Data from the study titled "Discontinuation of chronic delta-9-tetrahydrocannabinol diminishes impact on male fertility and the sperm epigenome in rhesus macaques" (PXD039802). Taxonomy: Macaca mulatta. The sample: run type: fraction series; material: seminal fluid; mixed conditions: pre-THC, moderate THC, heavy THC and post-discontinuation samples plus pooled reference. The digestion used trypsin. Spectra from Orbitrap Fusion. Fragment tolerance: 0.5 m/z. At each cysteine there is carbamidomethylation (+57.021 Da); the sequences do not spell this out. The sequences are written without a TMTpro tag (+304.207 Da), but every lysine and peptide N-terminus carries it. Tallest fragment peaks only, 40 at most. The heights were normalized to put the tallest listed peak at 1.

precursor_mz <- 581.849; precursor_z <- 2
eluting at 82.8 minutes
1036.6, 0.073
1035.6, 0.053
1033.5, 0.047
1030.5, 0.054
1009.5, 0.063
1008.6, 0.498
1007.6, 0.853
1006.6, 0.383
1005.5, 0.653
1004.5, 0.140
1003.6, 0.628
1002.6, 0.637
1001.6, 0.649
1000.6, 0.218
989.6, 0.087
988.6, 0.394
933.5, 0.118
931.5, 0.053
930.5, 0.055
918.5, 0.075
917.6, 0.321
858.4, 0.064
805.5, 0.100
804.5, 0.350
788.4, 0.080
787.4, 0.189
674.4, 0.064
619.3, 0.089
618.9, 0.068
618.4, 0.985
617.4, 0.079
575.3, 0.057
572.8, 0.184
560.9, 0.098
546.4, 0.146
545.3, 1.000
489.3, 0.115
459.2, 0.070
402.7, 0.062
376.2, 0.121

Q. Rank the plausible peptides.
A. ALEWLAR
Estimated probability: 99%
Not ruled out: -

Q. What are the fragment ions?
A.
  545.3 y4
  618.4 b3
  988.6 b6
  804.5 b4
  917.6 b5
  787.4 y6
  572.8 precursor-H2O^2+
  546.4 y4 M+1
  376.2 b1
  489.3 b2
  805.5 b4 M+1
  989.6 b6 M+1
  788.4 y6 M+1
  918.5 b5 M+1
  674.4 y5

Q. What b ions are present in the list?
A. b1, b2, b3, b4, b5 and b6.

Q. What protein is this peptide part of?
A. Ig-like domain-containing protein (A0A0B4J1D2), residues 97 to 103; the same sequence is also encoded elsewhere (other genes: 2).

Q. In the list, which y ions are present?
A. y4, y5 and y6.

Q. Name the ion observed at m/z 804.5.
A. Ion: b4. m/z: 804.5. Corresponds to the first 4 residues (ALEW), charge 1+.